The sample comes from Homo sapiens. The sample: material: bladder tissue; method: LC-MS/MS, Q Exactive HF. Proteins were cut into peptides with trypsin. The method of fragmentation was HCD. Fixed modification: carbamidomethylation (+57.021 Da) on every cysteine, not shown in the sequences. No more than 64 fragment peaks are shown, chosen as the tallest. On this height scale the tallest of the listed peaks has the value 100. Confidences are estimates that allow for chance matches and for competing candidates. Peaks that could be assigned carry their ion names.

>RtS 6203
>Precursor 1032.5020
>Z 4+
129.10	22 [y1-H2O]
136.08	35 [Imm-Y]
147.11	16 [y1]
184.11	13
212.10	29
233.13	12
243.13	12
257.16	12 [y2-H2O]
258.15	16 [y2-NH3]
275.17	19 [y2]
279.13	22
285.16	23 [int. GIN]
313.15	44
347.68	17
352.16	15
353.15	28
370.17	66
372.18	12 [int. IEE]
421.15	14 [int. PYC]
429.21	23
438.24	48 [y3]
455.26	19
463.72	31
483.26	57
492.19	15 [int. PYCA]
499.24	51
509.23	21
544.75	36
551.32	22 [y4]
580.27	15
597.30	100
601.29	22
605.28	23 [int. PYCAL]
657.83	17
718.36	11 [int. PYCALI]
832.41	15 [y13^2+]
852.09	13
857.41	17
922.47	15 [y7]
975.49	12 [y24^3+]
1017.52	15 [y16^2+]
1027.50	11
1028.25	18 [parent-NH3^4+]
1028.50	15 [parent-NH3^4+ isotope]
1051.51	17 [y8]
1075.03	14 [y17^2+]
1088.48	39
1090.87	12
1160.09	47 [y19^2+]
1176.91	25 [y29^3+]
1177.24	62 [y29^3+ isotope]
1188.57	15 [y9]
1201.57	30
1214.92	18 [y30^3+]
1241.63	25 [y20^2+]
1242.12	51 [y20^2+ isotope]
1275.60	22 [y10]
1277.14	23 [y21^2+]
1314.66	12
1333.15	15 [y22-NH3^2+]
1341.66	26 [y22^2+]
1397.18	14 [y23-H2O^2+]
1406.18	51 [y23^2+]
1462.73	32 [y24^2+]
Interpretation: (ac)-NGTGINPYCALIEEAYGLDKIEFLQSHENQEIYQK (confident)
Molecular formula: C183H276N46O61S
Calculated mass: 4125.9630 Da
Precursor error: +3.9 ppm
Matched intensity: 52%
Species: Homo sapiens
Observed mass: 4125.979 Da
Order not fixed by the main ion series: N1-I5, P7-L11, G17-L18, K20-E22, F23-Q25, N29-E31